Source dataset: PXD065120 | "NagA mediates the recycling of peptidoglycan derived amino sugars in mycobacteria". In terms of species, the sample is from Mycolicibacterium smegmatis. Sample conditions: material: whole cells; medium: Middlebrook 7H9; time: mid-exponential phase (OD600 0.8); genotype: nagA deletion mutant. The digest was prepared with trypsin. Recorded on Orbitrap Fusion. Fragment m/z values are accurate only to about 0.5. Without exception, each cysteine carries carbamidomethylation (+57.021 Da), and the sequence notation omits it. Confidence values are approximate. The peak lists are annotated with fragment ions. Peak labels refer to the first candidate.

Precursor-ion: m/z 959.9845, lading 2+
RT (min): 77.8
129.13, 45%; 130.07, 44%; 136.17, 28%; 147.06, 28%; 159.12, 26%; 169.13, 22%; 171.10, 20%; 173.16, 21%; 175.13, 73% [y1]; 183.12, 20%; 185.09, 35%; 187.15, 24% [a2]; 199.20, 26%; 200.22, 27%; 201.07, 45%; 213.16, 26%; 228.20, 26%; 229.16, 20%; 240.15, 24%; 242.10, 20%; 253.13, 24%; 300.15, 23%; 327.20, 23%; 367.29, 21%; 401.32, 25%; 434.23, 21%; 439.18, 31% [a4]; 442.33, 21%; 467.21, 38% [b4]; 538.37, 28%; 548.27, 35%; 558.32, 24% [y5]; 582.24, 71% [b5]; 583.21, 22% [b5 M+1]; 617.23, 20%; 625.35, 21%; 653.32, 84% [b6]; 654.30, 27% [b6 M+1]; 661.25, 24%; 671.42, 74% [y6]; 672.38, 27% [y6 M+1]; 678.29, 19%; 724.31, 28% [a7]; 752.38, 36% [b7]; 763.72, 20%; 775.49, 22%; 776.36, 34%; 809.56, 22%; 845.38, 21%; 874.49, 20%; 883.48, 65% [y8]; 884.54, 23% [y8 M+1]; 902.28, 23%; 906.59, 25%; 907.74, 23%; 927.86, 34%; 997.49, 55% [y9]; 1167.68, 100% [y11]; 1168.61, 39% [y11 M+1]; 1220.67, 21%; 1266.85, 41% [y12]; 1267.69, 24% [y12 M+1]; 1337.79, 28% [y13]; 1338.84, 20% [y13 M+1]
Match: DVDHDAVGLNPDLGNLVR
Conf.: firm, 99%
Modified residues: none
Elemental formula: C81H131N25O29
Share of listed intensity explained: 47%
Bond coverage: 9 of 17
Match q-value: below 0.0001
Protein's organism: Mycolicibacterium smegmatis
Order taken from the database: D1-H4, G8-L9, P11-D12, G14-V17